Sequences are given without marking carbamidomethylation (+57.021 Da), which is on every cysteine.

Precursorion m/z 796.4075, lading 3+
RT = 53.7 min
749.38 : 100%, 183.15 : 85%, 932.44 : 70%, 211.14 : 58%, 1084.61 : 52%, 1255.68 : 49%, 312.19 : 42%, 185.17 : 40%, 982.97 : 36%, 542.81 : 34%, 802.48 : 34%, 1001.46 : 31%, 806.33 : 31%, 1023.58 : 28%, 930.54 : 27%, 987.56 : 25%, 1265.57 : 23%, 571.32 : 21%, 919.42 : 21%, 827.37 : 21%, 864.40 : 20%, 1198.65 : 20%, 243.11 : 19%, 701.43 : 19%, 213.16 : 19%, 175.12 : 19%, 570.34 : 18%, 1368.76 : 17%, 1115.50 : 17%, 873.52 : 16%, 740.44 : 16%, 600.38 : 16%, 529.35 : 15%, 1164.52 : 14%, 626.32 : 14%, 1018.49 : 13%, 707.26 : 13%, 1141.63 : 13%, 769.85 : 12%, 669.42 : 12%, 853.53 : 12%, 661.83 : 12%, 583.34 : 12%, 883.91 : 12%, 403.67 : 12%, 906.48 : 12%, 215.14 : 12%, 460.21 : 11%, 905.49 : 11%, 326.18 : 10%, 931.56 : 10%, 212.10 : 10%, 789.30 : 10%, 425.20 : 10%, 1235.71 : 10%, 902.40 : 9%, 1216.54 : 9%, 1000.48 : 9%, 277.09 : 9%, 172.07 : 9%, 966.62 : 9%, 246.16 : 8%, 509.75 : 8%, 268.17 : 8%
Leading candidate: LVPITPIDSSVTYHDPCFLGR
Match confidence: 0.99
Modified residues: only the fixed ones; Monoisotopic mass: 2386.1991 Da; Precursor mass error: +0.7 ppm; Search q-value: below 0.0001; Organism: Frankia alni; Observed mass: 2386.201 Da; Order taken from the database: L1-V2, P3-I4, P16-G20
Fragment annotation:
749.38 : 100% [y6], 183.15 : 85% [unassigned], 932.44 : 70% [y16^2], 211.14 : 58% [unassigned], 1084.61 : 52% [unassigned], 1255.68 : 49% [unassigned], 312.19 : 42% [internal-PIT], 185.17 : 40% [a2], 982.97 : 36% [y17^2], 542.81 : 34% [unassigned], 802.48 : 34% [unassigned], 1001.46 : 31% [y8], 806.33 : 31% [unassigned], 1023.58 : 28% [b10], 930.54 : 27% [unassigned], 987.56 : 25% [unassigned], 1265.57 : 23% [y10], 571.32 : 21% [unassigned], 919.42 : 21% [unassigned], 827.37 : 21% [y14^2], 864.40 : 20% [y7], 1198.65 : 20% [unassigned], 243.11 : 19% [unassigned], 701.43 : 19% [unassigned], 213.16 : 19% [b2], 175.12 : 19% [y1], 570.34 : 18% [unassigned], 1368.76 : 17% [unassigned], 1115.50 : 17% [unassigned], 873.52 : 16% [unassigned], 740.44 : 16% [unassigned], 600.38 : 16% [unassigned], 529.35 : 15% [unassigned], 1164.52 : 14% [y9], 626.32 : 14% [unassigned], 1018.49 : 13% [unassigned], 707.26 : 13% [unassigned], 1141.63 : 13% [unassigned], 769.85 : 12% [y13^2], 669.42 : 12% [unassigned], 853.53 : 12% [unassigned], 661.83 : 12% [unassigned], 583.34 : 12% [unassigned], 883.91 : 12% [y15^2], 403.67 : 12% [unassigned], 906.48 : 12% [unassigned], 215.14 : 12% [unassigned], 460.21 : 11% [unassigned], 905.49 : 11% [unassigned], 326.18 : 10% [unassigned], 931.56 : 10% [unassigned], 212.10 : 10% [unassigned], 789.30 : 10% [unassigned], 425.20 : 10% [unassigned], 1235.71 : 10% [unassigned], 902.40 : 9% [unassigned], 1216.54 : 9% [unassigned], 1000.48 : 9% [unassigned], 277.09 : 9% [unassigned], 172.07 : 9% [unassigned], 966.62 : 9% [unassigned], 246.16 : 8% [unassigned], 509.75 : 8% [unassigned], 268.17 : 8% [unassigned]

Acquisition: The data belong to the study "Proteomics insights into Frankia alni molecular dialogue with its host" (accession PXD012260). Organism of origin: Frankia alni ACN14a. Experimental condition: strain: ACN14a. The digesting enzyme was trypsin. Data were collected on Q Exactive.